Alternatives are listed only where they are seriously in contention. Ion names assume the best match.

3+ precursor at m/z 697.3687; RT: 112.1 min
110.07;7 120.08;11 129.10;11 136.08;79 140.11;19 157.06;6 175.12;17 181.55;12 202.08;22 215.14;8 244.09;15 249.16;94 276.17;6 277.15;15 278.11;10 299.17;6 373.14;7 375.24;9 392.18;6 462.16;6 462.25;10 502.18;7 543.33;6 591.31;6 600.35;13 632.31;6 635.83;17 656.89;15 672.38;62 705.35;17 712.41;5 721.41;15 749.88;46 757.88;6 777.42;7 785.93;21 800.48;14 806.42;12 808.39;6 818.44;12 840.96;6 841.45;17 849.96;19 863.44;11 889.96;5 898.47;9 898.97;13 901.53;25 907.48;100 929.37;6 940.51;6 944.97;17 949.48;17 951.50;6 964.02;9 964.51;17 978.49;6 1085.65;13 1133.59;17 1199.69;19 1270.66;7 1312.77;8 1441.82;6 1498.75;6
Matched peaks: 175.12 [y1] | 276.17 [y2] | 462.25 [y3] | 672.38 [y5] | 800.48 [y6] | 901.53 [y7] | 1085.65 [y8] | 543.33 [y8^2] | 1199.69 [y9] | 600.35 [y9^2] | 1312.77 [y10] | 656.89 [y10^2] | 1441.82 [y11] | 721.41 [y11^2] | 785.93 [y12^2] | 849.96 [y13^2] | 907.48 [y14^2] | 964.02 [y15^2] | 277.15 [b2] | 392.18 [b3] | 712.41 [y11-18^2] | 777.42 [y12-17^2] | 840.96 [y13-18^2] | 841.45 [y13-17^2] | 898.47 [y14-18^2] | 1498.75 [b12-17] | 749.88 [b12-17^2] | 806.42 [b13-17^2] | 898.97 [b14-18^2] | 249.16 [a2] | 244.09 [internal DQ] | 299.17 [internal NK[Propionyl]] | 373.14 [internal DQE] | 502.18 [internal DQEE] | 136.08 [immonium Y] | 964.51 [y15^2 isotope]
Peptide call: YIDQEELNK[Propionyl]TKPIWTR
Match confidence: 90%
Runners-up: none found
Chemical formula: C95H148N24O29
Calculated monoisotopic mass: 2089.0844 Da
Mass error: -0.1 ppm
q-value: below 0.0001
Residues the ladder does not order: P12-I13

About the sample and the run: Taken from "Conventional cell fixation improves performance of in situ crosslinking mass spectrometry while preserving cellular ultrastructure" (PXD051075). The study's record names Escherichia coli and Homo sapiens. The sample: strain: A549; material: cells; treatment: 4% formaldehyde fixation; dose: 1 mM labeling reagent; time: 30 min labeling; medium: Ham's F-12K with 10% FBS. Proteins were cut into peptides with trypsin. Which instrument and fragmentation? Orbitrap Eclipse and HCD.